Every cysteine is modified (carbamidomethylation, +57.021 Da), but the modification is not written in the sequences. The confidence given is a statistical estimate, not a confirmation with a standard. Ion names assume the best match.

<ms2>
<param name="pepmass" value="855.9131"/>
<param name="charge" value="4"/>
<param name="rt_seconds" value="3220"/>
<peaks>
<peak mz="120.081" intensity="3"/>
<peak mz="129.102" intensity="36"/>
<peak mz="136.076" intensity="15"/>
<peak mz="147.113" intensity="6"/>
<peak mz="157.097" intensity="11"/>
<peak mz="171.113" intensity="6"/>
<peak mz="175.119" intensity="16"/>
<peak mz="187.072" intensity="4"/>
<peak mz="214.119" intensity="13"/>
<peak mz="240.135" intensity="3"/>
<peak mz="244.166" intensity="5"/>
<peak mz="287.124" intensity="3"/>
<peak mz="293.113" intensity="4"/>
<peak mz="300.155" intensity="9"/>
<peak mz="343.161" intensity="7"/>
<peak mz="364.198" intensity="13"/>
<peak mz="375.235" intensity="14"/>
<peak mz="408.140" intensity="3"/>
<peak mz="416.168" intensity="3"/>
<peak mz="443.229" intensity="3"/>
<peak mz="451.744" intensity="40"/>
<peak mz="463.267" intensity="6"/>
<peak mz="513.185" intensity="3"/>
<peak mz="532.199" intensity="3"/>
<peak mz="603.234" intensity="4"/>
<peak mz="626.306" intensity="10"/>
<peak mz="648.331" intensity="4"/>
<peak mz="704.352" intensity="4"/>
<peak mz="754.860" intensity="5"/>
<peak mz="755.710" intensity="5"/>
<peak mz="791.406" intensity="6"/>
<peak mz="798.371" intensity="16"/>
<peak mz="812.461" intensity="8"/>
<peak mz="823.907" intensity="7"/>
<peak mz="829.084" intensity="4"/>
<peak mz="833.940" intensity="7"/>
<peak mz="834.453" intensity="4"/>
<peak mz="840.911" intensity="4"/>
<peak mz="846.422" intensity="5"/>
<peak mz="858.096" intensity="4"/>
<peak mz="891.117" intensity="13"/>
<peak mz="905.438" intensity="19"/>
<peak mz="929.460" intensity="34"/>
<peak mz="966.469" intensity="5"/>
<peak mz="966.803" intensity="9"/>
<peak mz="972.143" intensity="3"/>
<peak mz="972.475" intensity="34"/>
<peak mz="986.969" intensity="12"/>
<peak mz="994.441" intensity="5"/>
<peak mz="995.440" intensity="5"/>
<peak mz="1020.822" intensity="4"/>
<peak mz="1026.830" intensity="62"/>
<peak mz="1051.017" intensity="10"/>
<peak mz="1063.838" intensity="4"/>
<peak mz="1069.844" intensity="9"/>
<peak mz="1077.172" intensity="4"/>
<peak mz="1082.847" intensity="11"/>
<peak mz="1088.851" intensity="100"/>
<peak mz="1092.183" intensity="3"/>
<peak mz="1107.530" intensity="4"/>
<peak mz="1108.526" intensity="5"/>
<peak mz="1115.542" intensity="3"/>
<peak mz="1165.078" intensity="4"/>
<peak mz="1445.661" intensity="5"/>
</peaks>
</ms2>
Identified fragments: a1 = 129.102; immonium Y = 136.076; b1 = 157.097; y1 = 175.119; int GE = 187.072; b2 = 214.119; int EY = 293.113; b3 = 343.161; y3 = 375.235; int YED = 408.140; y7-NH3++ = 443.229; y7++ = 451.744; y10++ = 626.306; y12++ = 754.860; y13++ = 798.371; y20+++ = 829.084; y21+++ = 858.096; y22+++ = 891.117; y15++ = 905.438; y23+++ = 929.460; y24+++ = 972.475; y16++ = 986.969; y25+++ = 1026.830; y17++ = 1051.017; y26+++ = 1069.844; b27+++ = 1082.847; y27+++ = 1088.851; y18++ = 1115.542; y19++ = 1165.078
Possible identities:
- [Carbamyl]-LGEYEDVSRVEKYTISQEAYDQRQDTVR, 99%
PTMs: carbamylation on the N-terminus
Precursor error: +0.1 ppm
Matched intensity: 74%
Residues the ladder does not order: T14-I15, Q17-E18, A19-D21, Q22-D25, T26-V27

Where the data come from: The sample was obtained from Homo sapiens. The sample: clinical group: histologically normal; time: adult; material: natural killer cells; extract: basic reversed-phase peptide fractionation; method: basic reversed-phase fractionation, LTQ Orbitrap Elite; fraction: 26. The enzyme used for digestion was trypsin. Fragmentation used: HCD.